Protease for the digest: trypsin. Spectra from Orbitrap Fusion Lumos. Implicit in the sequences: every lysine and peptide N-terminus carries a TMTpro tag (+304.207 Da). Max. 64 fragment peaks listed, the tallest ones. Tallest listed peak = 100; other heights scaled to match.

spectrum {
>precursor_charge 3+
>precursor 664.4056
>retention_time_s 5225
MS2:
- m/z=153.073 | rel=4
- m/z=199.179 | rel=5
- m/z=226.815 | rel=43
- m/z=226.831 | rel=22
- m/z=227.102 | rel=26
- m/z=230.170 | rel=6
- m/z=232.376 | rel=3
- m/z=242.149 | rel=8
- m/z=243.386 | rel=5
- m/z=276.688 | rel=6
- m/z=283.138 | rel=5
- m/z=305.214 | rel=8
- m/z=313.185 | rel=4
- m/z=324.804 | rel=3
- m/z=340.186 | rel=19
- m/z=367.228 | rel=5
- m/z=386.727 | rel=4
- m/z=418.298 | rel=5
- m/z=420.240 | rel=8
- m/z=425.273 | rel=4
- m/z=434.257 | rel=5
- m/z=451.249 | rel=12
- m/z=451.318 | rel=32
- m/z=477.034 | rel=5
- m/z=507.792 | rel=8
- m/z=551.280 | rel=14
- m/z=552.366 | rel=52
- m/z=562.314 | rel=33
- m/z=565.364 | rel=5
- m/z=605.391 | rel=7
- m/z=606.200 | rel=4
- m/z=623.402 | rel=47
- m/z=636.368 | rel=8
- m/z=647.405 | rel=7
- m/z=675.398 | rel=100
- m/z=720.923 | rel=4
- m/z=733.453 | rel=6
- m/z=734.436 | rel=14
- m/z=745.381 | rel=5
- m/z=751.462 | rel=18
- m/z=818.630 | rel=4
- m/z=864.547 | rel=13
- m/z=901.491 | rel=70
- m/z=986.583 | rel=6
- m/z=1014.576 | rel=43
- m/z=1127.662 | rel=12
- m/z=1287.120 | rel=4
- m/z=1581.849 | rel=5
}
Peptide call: EQLPELILQATK
Confidence: near certain, 99%
Calculated monoisotopic mass: 1990.1960 Da
Intensity explained: 74%
Annotated peaks:
451.32 y1
552.37 y2
276.69 y2++
623.40 y3
751.46 y4
864.55 y5
434.26 b1
562.31 b2
675.40 b3
901.49 b5
1014.58 b6
1127.66 b7
605.39 y3-H2O
733.45 y4-H2O
734.44 y4-NH3
367.23 y4-H2O++
647.41 a3
986.58 a6
227.10 int(PE)
242.15 int(QL)
313.19 int(LQA)
340.19 int(LPE)
305.21 cleaved tag